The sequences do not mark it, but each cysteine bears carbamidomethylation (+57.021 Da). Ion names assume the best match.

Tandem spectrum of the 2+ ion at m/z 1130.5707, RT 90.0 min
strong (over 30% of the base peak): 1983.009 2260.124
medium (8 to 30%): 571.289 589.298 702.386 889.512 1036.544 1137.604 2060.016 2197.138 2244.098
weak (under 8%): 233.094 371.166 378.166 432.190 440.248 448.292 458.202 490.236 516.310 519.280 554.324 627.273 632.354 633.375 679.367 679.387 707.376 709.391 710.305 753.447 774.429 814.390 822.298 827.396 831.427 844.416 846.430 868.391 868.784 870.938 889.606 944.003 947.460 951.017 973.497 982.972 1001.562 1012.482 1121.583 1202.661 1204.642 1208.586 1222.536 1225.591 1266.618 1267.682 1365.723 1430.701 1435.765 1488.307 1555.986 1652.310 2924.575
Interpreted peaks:
- 458.202: b4-H2O+
- 516.310: y4+
- 571.289: b5-H2O+
- 589.298: b5+
- 679.387: y5+
- 702.386: b6+
- 814.390: b7-NH3+
- 831.427: b7+
- 889.512: y7+
- 1036.544: y8+
- 1137.604: y9+
- 1266.618: y10+
- 1983.009: y16+
- 2260.124: precursor+
Suggested sequence: YNPTLIEYETM[+15.9949]PIYELVR
Assignment confidence: 99%
Calculated monoisotopic mass: 2259.1133 Da
Mass error: +6.0 ppm
Matched intensity: 55%
Bond coverage: 10 of 17
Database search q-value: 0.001
Protein: Complement C8 alpha chain (c8a, A0A8D0AGL3)
Residues: 465-482
Residues whose order the peaks leave open: Y1-N2, P3-L5, P12-I13, E15-R18
Probably co-isolated: SINPDEAVAYGAAVQAAILSGDK (2+), giving y5+ 519.280, y8+ 774.429, y10+ 1001.562, y21+ 2060.016

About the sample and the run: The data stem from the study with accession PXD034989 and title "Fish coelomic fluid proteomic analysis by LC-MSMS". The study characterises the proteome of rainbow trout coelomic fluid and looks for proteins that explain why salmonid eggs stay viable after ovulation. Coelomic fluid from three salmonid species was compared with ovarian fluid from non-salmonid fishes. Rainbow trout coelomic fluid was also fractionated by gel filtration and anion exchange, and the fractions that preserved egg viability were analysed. Digest: trypsin. Instrument | timsTOF Pro.